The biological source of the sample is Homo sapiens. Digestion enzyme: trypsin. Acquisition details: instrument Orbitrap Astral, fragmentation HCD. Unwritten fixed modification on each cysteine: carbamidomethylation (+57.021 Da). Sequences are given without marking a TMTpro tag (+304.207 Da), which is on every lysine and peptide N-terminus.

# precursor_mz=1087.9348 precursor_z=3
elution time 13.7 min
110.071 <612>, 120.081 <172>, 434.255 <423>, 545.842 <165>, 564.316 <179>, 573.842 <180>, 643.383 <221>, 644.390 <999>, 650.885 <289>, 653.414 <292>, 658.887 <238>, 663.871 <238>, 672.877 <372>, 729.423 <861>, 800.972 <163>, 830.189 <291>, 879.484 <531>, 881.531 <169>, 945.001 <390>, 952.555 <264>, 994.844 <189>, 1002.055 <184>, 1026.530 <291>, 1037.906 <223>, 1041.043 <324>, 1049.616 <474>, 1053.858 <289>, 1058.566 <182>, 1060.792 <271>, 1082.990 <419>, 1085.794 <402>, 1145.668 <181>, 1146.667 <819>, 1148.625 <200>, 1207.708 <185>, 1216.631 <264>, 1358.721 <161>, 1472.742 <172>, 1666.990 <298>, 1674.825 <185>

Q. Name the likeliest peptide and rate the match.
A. EPLPPIQQHIWNMLNPPAEVTTK
Match confidence: 99%
Other possibilities: none found

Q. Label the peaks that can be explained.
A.
ion	m/z
b3	644.390
b10++	729.423
y8	1146.667
immonium H	110.071
b12++	879.484
y7	1049.616
b1	434.255
b13++	945.001
b9++	672.877
y3	653.414
y6	952.555
b9-H2O++	663.871
b8	1207.708
b15++	1058.566
y8++	573.842
int PPIQQ	564.316
y5	881.531

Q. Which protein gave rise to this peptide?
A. X-ray repair cross-complementing protein 5 (XRCC5, P13010), residues 503 to 525.